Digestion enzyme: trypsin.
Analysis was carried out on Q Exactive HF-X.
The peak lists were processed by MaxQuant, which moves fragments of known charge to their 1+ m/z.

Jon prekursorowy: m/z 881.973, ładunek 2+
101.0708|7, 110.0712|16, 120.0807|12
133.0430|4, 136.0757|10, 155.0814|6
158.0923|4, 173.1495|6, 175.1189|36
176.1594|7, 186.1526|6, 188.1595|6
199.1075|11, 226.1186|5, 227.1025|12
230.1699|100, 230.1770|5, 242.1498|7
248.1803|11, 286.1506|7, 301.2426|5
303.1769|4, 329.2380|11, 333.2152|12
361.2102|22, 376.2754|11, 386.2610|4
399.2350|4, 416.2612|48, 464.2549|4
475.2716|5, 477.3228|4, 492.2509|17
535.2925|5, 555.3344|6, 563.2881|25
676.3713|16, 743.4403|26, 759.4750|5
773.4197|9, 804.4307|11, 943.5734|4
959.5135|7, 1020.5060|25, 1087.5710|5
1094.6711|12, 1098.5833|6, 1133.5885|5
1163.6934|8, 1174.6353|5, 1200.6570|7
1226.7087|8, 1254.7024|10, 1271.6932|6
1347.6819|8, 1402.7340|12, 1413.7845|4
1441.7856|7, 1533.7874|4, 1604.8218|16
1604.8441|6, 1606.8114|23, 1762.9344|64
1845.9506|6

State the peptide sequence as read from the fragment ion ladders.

Since the precursor at m/z 881.973 has charge 2+, its neutral mass is 1761.931 Da.

The y ions, taken from the C-terminus, build up from water plus a proton (19.018):
y1 175.1189: +156.1011 = R
y2 303.1769: +128.0580 = Q
y3 416.2612: +113.0843 = L/I
y? 743.4403: +327.1791 = a gap, not read here
y? 959.5135: +216.0732 = possibly D + T, or E + S
y? 1087.5710: +128.0575 = Q
y? 1200.6570: +113.0860 = L/I
y? 1271.6932: +71.0362 = A
y? 1402.7340: +131.0408 = M
Gap from the last y ion to MH+: 360.20 = M with the terminal +229.16

The b ions, taken from the N-terminus, build up from a proton (1.007):
b1 361.2102: +360.2029 = M with the terminal +229.16
b2 492.2509: +131.0407 = M
b3 563.2881: +71.0372 = A
b4 676.3713: +113.0832 = L/I
b5 804.4307: +128.0594 = Q
b7 1020.5060: +216.0753 = possibly D + T, or E + S
b8 1133.5885: +113.0825 = L/I
b10 1347.6819: +214.0934 = possibly D + V
Final b -> MH+ less water: 397.25 = a gap, not read here

That gives [TMT6plex]-MMALQ[gap 216.0753]L[gap 214.0934]LQR; these steps do not settle the rest. Each L may be isoleucine.

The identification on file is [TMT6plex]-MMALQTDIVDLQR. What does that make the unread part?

TD accounts for the 216.0753 gap (calc. 216.075).
VD accounts for the 214.0934 gap (calc. 214.095).
Its calculated mass is 1761.932 Da, and the precursor gives 1761.931.

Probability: 0.99
Interpreted peaks: 101.0708: imm Q | 158.0923: y1-NH3 | 175.1189: y1 | 230.1699: intact tag | 242.1498: int LQ | 286.1506: y2-NH3 | 303.1769: y2 | 333.2152: a1 | 361.2102: b1 | 399.2350: y3-NH3 | 416.2612: y3 | 464.2549: a2 | 492.2509: b2 | 535.2925: a3 | 563.2881: b3 | 676.3713: b4 | 743.4403: y6 | 804.4307: b5 | 959.5135: y8 | 1020.5060: b7 | 1087.5710: y9 | 1133.5885: b8 | 1200.6570: y10 | 1271.6932: y11 | 1347.6819: b10 | 1402.7340: y12 | 1762.9344: precursor